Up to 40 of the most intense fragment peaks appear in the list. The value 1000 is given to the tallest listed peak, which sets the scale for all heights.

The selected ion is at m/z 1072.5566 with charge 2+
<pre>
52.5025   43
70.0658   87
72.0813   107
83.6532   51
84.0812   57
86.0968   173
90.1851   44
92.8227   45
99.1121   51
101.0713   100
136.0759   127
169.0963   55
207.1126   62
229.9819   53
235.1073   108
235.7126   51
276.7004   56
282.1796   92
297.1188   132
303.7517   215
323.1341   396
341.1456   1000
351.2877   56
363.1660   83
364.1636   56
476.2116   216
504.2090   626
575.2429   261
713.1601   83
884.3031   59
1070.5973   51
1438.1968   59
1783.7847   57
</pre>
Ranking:
- [-17.0265]-QTQYAQPAIVAMDAALAASLK 60%
Fragment assignments: imm P at 70.0658, imm V at 72.0813, imm K-17 at 84.0812, imm L/I at 86.0968, imm Q at 101.0713, imm Y at 136.0759, int(PA) at 169.0963, int(YA-28) at 207.1126, int(YA) at 235.1073, int(PAI) at 282.1796, b3-18 at 323.1341, b3 at 341.1456, int(QYA) at 363.1660, a4 at 476.2116, b4 at 504.2090, b5 at 575.2429

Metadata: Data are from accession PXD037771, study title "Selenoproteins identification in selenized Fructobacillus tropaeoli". The analysed material came from Fructobacillus tropaeoli. The sample: strain: CRL 2034; material: cell-free extract; medium: MRSf; time: 24 h growth; extract: size-exclusion chromatography selenium peak fraction, trypsin digest. The peptides result from digestion with trypsin. Recorded with HCD fragmentation (instrument: Q Exactive HF).